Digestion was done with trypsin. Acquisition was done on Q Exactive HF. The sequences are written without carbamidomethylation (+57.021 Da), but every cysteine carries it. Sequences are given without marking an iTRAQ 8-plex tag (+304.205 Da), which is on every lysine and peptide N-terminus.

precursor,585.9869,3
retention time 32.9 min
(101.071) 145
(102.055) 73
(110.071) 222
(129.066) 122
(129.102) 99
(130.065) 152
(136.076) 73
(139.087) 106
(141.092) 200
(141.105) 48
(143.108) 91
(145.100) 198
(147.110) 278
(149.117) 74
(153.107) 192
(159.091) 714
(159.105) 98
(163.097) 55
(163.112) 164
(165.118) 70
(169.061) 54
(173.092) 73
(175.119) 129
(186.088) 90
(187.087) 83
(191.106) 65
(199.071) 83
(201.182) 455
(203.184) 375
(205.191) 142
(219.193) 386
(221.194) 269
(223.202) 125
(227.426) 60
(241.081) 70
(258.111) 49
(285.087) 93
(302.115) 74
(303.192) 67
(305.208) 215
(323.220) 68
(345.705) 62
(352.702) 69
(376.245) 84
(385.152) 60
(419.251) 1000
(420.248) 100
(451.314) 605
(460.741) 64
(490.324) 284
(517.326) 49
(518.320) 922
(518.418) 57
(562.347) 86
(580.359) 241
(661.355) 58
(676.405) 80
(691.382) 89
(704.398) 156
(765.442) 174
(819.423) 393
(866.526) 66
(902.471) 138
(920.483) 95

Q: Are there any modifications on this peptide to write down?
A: Nope.

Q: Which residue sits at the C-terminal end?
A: K, lysine.

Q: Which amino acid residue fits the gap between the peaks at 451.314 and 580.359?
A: Here the gap is 129.045, a match for glutamate (E) with its residue mass of 129.043.

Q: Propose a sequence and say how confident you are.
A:
- NVWDTAGQEK	very high, 99%

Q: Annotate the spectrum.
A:
m/z 419.251: b1
m/z 518.320: b2
m/z 159.091: immonium W
m/z 451.314: y1
m/z 819.423: b4
m/z 490.324: a2
m/z 580.359: y2
m/z 305.208: tag ion
m/z 765.442: y4
m/z 704.398: b3
m/z 101.071: immonium Q
m/z 902.471: b5-H2O
m/z 129.066: internal-AG
m/z 920.483: b5
m/z 186.088: internal-GQ
m/z 691.382: y3-NH3
m/z 562.347: y2-H2O
m/z 676.405: a3
m/z 173.092: internal-TA
m/z 102.055: immonium E
m/z 345.705: y3-H2O++

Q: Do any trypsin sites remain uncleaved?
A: Missed cleavages: none.

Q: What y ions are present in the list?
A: y1, y2 and y4.